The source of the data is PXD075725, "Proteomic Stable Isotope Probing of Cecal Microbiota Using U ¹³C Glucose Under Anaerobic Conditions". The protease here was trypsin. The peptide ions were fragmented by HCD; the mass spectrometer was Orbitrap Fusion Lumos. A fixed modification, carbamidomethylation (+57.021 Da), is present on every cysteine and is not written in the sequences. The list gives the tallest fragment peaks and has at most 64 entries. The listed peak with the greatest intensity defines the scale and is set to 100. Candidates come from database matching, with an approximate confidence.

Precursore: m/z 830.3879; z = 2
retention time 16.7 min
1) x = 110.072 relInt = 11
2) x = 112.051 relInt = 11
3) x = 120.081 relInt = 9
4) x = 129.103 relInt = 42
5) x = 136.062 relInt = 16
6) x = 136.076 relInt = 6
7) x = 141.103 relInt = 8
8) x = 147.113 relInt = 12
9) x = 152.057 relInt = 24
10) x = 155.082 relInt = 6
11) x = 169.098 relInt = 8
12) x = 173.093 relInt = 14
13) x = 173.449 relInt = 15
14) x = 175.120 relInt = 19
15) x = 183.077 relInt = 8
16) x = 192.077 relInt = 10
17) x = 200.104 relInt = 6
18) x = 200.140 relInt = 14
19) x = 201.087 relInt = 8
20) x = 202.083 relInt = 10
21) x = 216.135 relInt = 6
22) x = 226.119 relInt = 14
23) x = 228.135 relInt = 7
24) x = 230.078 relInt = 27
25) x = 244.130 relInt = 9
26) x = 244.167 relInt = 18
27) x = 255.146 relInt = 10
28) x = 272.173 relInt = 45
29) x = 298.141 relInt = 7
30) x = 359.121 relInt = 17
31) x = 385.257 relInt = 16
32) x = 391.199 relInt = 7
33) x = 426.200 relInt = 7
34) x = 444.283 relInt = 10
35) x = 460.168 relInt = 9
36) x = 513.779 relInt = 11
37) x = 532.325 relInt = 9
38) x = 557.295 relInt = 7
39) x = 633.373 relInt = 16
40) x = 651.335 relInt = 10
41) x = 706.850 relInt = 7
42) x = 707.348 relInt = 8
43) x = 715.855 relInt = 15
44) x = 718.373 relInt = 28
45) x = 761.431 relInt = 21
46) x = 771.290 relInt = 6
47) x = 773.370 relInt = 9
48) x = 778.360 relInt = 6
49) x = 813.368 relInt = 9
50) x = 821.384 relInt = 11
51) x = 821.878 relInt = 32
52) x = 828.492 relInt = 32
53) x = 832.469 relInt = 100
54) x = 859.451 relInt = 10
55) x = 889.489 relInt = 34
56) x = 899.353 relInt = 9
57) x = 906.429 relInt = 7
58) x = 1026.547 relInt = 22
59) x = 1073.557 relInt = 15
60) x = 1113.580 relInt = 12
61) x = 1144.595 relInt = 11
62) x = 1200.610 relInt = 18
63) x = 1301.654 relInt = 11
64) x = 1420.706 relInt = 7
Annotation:
mz,ion
175.120,y1
272.173,y2
385.257,y3
532.325,y4
633.373,y5
761.431,y6
889.489,y7
1026.547,y8
513.779,y8(2+)
1113.580,y9
557.295,y9(2+)
1200.610,y10
1301.654,y11
651.335,y11(2+)
715.855,y12(2+)
773.370,y13(2+)
230.078,b2
359.121,b3
460.168,b4
771.290,b7
899.353,b8
255.146,y2-NH3
706.850,y12-H2O(2+)
707.348,y12-NH3(2+)
202.083,a2
821.384,precursor-H2O(2+)
821.878,precursor-NH3(2+)
110.072,imm(H)
120.081,imm(F)
Assignment: NDETSSHQQTFLPR
Confidence: very strong
Formula: C69H106N22O26 | Calculated monoisotopic mass: 1658.7649 Da | Error: -2.2 ppm | Matched intensity: 46% | Bond coverage: 13 of 13 | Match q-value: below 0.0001 | Order not shown by the fragments: none